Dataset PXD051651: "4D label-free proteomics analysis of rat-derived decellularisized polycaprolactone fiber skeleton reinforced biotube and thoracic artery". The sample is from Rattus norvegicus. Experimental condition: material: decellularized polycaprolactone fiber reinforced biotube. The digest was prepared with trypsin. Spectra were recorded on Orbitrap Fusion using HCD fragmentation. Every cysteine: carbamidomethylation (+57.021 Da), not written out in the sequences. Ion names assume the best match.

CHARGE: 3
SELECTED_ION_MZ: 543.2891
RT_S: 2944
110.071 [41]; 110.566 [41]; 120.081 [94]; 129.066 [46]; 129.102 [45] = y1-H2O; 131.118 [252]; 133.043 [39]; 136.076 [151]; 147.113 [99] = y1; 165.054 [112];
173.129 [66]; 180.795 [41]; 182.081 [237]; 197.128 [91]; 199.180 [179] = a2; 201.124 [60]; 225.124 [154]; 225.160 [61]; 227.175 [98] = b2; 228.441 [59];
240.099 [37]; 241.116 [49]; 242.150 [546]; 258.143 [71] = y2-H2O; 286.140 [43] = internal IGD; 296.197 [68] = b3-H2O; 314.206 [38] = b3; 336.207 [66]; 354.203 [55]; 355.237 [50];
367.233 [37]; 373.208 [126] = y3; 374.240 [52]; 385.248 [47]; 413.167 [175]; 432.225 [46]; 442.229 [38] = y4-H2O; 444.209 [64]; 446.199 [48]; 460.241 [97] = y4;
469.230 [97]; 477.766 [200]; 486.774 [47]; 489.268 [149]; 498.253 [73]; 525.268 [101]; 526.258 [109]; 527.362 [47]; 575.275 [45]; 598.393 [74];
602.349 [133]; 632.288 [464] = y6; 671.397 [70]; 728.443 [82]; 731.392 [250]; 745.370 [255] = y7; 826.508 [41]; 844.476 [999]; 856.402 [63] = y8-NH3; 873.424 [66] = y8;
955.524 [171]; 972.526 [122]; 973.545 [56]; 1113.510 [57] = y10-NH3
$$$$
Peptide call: ILSLAQEQIGDSPEK, confident, 98%
Mods: none
Theoretical neutral mass: 1626.8465 Da
Precursor mass error: -0.6 ppm
Bonds covered: 8 of 14
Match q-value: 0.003
Observed mass: 1626.845 Da
Residues the ladder does not order: L4-E7, G10-D11, P13-E14